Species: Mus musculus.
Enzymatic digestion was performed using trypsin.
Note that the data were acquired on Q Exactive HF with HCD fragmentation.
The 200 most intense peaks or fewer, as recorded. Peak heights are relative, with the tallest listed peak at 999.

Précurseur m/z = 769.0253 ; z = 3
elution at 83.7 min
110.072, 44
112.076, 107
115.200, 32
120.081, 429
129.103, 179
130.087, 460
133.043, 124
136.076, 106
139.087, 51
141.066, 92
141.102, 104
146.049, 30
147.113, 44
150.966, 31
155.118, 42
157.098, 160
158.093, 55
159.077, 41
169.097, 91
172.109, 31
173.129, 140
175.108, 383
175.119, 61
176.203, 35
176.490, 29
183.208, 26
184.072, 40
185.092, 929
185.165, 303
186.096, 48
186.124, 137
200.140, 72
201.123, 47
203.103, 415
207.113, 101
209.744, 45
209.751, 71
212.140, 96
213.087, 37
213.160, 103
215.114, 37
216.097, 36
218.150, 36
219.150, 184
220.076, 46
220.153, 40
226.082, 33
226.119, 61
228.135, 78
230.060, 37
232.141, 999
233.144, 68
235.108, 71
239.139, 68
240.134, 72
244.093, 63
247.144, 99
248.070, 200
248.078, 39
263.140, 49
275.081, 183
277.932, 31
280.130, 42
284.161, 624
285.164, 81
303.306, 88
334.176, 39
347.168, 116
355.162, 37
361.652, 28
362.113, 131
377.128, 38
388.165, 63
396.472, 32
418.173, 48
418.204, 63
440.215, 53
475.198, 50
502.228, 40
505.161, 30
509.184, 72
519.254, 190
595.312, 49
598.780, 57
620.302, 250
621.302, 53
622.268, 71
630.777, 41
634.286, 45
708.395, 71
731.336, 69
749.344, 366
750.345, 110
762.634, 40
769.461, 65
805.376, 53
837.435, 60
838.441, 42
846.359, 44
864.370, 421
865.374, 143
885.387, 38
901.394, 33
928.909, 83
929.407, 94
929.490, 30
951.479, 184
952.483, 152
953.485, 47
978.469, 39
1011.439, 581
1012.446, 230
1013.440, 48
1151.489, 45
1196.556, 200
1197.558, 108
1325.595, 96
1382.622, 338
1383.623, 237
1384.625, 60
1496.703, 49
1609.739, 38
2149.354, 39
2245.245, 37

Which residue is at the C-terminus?
Arginine (R).

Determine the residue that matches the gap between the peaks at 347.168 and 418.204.
Gap 71.036: alanine (A), residue mass 71.037.

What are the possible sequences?
TTVFSC(+57.02)NLGEK(+57.02)FDETTADGR 0.90

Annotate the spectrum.
120.081 imm. F, 133.043 imm. C(cam), 158.093 y1-NH3, 173.129 internal TV-CO, 175.108 a2, 175.119 y1, 185.092 b2-H2O, 186.096 b2-H2O iso1, 200.140 internal NL-CO, 201.123 internal TV, 203.103 b2, 207.113 internal FS-CO, 215.114 y2-NH3, 219.150 internal VF-CO, 220.076 internal SC(+57.02)-CO, 220.153 internal VF-CO iso1, 228.135 internal NL, 230.060 internal SC(+57.02)-H2O, 232.141 y2, 233.144 y2 iso1, 235.108 internal FS, 244.093 internal ADG, 247.144 internal VF, 248.070 internal SC(+57.02), 275.081 internal C(+57.02)N, 284.161 b3-H2O, 285.164 b3-H2O iso1, 334.176 internal VFS, 347.168 y3, 362.113 internal SC(+57.02)N, 388.165 internal C(+57.02)NL, 418.204 y4, 475.198 internal SC(+57.02)NL, 502.228 y5-NH3, 509.184 internal FSC(+57.02)N, 519.254 y5, 598.780 y10++, 620.302 y6, 621.302 y6 iso1, 731.336 y7-H2O, 749.344 y7, 750.345 y7 iso1, 805.376 y14++, 846.359 y8-H2O, 864.370 y8, 865.374 y8 iso1, 885.387 y15++, 928.909 y16++, 929.407 y16++ iso1, 1011.439 y9, 1012.446 y9 iso1, 1196.556 y10, 1197.558 y10 iso1, 1325.595 y11, 1382.622 y12, 1383.623 y12 iso1, 1384.625 y12 iso2, 1609.739 y14

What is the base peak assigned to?
Assignment for m/z 232.141: y2, i.e. the last 2 residues (GR), charge 1+.